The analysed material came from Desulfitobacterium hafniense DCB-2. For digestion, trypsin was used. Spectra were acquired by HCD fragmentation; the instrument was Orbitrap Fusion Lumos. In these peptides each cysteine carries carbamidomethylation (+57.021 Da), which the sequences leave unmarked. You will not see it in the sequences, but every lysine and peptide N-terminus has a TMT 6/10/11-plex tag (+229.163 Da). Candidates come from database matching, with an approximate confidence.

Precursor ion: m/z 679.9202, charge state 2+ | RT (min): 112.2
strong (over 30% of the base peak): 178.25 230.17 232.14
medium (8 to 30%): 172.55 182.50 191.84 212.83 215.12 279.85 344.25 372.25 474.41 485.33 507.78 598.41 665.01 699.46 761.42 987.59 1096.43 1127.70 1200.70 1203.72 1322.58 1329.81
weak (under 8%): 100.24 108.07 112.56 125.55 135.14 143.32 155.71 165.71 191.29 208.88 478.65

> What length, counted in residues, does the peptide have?
The peptide has 11 residues.

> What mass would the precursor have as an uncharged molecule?
Using (m/z − 1.00728) × 2, the mass is 1357.826 Da.

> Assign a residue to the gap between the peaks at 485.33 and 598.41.
A residue mass of 113.08, that of leucine or isoleucine (L/I), matches the observed gap of 113.08.

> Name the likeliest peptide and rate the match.
AAILTSLLDGR (98%)

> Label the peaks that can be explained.
215.12 y2-NH3, 230.17 whole tag, 232.14 y2, 344.25 a2, 372.25 b2, 485.33 b3, 598.41 b4, 699.46 b5, 761.42 y7, 987.59 y9, 1127.70 b9

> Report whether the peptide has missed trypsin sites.
None.

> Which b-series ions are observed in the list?
b2, b3, b4, b5 and b9.

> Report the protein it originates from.
Putative transcriptional regulator, ArsR family (Dhaf_1616, B8FPD9), residues 25 to 35.

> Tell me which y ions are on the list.
y2, y7 and y9.